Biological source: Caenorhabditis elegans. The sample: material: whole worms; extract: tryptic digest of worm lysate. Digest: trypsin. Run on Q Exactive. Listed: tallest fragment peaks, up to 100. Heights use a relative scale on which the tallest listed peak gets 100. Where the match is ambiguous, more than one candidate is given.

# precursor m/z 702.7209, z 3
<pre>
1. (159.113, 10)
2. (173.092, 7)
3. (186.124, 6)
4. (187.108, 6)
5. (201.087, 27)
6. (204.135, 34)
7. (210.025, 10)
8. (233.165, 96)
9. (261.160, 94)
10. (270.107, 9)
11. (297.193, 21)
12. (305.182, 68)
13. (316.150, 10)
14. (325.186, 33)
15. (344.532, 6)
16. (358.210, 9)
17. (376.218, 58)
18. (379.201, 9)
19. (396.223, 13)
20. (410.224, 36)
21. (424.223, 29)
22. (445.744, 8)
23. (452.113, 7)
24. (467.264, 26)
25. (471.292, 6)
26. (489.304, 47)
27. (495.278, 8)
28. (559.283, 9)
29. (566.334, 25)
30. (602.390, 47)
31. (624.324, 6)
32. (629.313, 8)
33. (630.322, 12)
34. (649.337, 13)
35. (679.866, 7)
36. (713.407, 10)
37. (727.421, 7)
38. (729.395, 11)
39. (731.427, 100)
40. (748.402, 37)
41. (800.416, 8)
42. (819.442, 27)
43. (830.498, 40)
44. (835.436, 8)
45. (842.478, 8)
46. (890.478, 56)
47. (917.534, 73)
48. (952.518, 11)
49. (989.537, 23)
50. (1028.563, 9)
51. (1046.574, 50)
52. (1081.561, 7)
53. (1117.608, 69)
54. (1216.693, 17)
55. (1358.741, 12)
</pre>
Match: FLYPAGVAAVAESVELIATGK (prob. 99%)
Molecular formula: C98H156N22O29 | Theoretical neutral mass: 2105.1409 Da | Intensity explained: 81% | Backbone bonds with an ion: 16 of 20 | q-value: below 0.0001 | From protein: 10-formyltetrahydrofolate dehydrogenase (alh-3, G5ECV9) | Position in protein: 173-193 | Protein's organism: Caenorhabditis elegans | Residues whose order the peaks leave open: F1-L2, P4-G6, G20-K21
Ion assignments: 731.427 y(7); 233.165 a(2); 261.160 b(2); 917.534 y(9); 1117.608 y(11); 305.182 y(3); 376.218 y(4); 890.478 b(9); 1046.574 y(10); 489.304 y(5); 602.390 y(6); 830.498 y(8); 748.402 b(7); 204.135 y(2); 325.186 int PAGV; 424.223 b(3); 201.087 int AE; 819.442 b(8); 467.264 int PAGVAA; 989.537 b(10); 1216.693 y(12); 396.223 a(3); 649.337 b(6); 1358.741 y(14); 316.150 int ESV; 1028.563 y(10)-H2O; 358.210 y(4)-H2O; 173.092 int AT; 471.292 y(5)-H2O; 187.108 y(2)-NH3; 186.124 y(2)-H2O